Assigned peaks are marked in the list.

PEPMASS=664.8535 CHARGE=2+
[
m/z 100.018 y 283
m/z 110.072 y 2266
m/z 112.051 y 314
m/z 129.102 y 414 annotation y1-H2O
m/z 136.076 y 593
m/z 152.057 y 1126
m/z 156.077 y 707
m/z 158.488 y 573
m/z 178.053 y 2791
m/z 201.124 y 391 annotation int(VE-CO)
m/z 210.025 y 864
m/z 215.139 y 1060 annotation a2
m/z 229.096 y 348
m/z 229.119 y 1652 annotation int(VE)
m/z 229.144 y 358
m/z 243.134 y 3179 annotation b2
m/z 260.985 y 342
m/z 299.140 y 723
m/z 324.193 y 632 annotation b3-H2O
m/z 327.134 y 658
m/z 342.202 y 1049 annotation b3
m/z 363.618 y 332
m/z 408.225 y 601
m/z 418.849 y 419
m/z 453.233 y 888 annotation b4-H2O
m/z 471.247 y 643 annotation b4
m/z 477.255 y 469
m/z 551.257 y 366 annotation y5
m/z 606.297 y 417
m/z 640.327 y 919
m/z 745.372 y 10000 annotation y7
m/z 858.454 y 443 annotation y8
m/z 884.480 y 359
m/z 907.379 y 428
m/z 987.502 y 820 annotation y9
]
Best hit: ELVELPPETSSK, probability 90%
Mods: none
Mass error: +4.0 ppm
Explained intensity: 58%
Backbone bonds with an ion: 5 of 11
Protein match: Ribosomal large subunit pseudouridine synthase B (rluB, Q8X4Q8)
Order not fixed by the main ion series: E1-L2, E8-K12

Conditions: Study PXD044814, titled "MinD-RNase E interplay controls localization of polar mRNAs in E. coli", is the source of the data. Material from Escherichia coli was analysed. The digesting enzyme was trypsin. Run on Q Exactive Plus. These are deconvoluted peaks, so an ion of higher charge, the precursor included, can appear at its 1+ m/z.